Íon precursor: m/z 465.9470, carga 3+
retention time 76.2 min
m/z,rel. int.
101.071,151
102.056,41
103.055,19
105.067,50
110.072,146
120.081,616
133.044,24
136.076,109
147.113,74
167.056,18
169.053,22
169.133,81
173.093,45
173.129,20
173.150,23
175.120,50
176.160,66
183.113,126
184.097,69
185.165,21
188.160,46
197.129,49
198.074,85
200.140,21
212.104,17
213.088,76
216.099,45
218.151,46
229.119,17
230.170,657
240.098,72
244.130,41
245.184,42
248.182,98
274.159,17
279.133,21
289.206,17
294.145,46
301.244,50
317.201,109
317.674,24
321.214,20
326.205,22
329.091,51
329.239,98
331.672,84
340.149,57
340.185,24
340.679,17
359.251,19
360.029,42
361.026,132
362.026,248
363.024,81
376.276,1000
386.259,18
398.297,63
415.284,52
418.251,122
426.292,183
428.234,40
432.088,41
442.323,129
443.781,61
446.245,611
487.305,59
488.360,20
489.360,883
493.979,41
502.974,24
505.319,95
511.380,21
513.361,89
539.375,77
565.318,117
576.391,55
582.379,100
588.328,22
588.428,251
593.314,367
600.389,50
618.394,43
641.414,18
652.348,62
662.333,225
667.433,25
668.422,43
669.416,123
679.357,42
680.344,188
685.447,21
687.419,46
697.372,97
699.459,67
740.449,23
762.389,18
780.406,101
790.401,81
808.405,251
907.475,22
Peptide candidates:
1. [TMT6plex]-SEFSQVLK[TMT6plex] (prob. 99%)
Formula: C58[13C]8H108N12[15N]2O18 | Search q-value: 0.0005 | From protein: Histidine-rich glycoprotein (HRG, A0ABI7ZG80) | Residues: 545-552 | Observed mass: 1394.819 Da | Order not shown by the fragments: none
Assigned peaks: 376.276 (y_1); 489.360 (y_2); 230.170 (cleaved tag); 120.081 (imm. F); 446.245 (b_2); 593.314 (b_3); 588.428 (y_3); 808.405 (b_5); 662.333 (b_4-H2O); 680.344 (b_4); 101.071 (imm. Q); 418.251 (a_2); 565.318 (a_3); 317.201 (b_1); 780.406 (a_5); 790.401 (b_5-H2O); 699.459 (y_4-NH3); 652.348 (a_4); 216.099 (internal SQ); 245.184 (y_2^2); 102.056 (imm. E); 428.234 (b_2-H2O); 907.475 (b_6); 359.251 (y_1-NH3); 289.206 (a_1)

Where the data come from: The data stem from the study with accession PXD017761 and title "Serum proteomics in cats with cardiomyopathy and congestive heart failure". Sampled organism(s): Felis catus. The study looks for serum protein biomarkers of feline primary cardiomyopathy with congestive heart failure. Serum from cats with cardiomyopathy and congestive heart failure, cats with asymptomatic cardiomyopathy and healthy cats was compared by TMT-based quantitative proteomics. Each run is a TMT sixplex pool of five samples plus a pooled internal standard. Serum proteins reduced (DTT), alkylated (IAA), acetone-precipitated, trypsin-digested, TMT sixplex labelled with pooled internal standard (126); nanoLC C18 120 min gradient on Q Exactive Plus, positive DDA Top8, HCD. Sample conditions: material: serum. The proteins underwent trypsin digestion.